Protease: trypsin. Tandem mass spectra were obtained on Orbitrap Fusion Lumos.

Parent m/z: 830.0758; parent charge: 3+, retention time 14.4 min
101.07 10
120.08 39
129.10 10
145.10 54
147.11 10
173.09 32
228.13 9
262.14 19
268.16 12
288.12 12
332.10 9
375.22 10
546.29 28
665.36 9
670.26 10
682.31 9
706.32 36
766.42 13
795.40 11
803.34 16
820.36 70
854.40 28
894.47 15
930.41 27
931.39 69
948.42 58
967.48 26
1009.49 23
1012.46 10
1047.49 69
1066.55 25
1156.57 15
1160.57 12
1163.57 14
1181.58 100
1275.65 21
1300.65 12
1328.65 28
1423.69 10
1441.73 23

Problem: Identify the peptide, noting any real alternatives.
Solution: {"TADQTSLHLVDFLVQNC(+57.02)GNLDK": 0.99}

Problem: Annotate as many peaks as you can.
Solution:
m/z 147.11: y1
m/z 262.14: y2
m/z 375.22: y3
m/z 546.29: y5
m/z 706.32: y6
m/z 820.36: y7
m/z 948.42: y8
m/z 1047.49: y9
m/z 1160.57: y10
m/z 173.09: b2
m/z 288.12: b3
m/z 854.40: b8
m/z 967.48: b9
m/z 1066.55: b10
m/z 1181.58: b11
m/z 1328.65: b12
m/z 1441.73: b13
m/z 129.10: y1-H2O
m/z 803.34: y7-NH3
m/z 930.41: y8-H2O
m/z 931.39: y8-NH3
m/z 1163.57: b11-H2O
m/z 145.10: a2
m/z 1300.65: a12
m/z 228.13: int. VQ
m/z 332.10: int. NC(+57.02)G
m/z 101.07: immonium Q
m/z 120.08: immonium F

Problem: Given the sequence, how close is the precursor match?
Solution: With a calculated m/z of 830.0761, the error comes to -0.3 ppm.

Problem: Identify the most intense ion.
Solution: mz=1181.58; ion=b11; description=the first 11 residues (TADQTSLHLVD), charge 1+

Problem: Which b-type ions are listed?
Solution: b2, b3, b8, b9, b10, b11, b12 and b13.